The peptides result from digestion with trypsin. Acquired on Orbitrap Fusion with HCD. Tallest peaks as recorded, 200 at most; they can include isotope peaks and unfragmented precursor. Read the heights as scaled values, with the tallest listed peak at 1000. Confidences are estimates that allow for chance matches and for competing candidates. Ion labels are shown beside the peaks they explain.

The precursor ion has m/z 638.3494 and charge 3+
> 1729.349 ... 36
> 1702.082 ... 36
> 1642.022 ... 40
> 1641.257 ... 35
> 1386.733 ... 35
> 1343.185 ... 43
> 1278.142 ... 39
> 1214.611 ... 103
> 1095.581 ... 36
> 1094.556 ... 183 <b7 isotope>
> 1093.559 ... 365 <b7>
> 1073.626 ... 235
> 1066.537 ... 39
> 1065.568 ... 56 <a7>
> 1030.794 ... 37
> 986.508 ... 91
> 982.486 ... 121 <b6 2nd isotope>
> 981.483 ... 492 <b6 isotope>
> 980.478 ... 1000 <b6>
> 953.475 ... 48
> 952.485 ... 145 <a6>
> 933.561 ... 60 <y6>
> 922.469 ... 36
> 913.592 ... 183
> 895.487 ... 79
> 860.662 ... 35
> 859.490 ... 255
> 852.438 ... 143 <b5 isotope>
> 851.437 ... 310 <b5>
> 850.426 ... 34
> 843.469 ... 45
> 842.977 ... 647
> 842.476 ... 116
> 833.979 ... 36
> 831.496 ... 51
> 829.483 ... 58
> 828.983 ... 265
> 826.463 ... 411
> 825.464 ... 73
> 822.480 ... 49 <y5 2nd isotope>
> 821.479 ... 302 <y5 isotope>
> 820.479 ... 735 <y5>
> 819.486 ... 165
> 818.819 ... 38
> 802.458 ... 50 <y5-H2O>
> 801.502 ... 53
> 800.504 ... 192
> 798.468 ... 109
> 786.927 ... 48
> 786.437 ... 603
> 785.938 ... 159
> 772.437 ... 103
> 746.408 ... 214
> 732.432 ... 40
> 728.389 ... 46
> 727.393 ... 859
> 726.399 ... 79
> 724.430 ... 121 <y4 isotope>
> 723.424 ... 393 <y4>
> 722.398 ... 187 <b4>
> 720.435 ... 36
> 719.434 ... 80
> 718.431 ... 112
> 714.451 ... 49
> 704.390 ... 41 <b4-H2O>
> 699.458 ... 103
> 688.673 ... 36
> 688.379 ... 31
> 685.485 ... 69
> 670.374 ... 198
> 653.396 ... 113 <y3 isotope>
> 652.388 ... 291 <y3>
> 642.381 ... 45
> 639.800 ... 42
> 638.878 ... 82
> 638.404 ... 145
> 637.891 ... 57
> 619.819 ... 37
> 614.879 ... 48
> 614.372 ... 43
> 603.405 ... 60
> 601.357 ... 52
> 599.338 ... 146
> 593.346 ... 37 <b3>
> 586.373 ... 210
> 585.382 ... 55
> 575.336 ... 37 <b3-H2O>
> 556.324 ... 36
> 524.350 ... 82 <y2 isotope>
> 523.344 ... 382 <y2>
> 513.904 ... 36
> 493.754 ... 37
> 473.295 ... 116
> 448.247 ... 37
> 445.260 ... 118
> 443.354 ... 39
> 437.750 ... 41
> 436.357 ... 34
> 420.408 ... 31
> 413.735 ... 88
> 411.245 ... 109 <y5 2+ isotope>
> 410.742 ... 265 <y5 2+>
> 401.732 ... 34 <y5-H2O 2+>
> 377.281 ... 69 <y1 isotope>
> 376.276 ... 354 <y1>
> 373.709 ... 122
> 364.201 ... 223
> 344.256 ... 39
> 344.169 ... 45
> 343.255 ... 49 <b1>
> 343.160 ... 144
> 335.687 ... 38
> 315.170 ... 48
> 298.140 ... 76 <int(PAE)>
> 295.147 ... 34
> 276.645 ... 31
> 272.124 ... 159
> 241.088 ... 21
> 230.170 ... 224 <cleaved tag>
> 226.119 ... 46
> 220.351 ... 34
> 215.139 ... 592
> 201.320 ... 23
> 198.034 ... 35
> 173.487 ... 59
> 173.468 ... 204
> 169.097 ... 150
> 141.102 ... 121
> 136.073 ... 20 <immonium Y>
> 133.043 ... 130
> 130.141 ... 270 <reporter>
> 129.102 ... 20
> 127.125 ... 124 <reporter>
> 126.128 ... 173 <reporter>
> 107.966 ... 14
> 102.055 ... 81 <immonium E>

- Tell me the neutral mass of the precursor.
  Result 1912.026 Da; calc: (m/z − 1.00728) × 3.

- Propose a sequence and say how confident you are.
  (tmt)-LYSEEELPAEFK(tmt)
Probability: 99%

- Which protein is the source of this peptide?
  Cilia- and flagella-associated protein 20 (CFAP20, A8IU92), residues 171 to 182.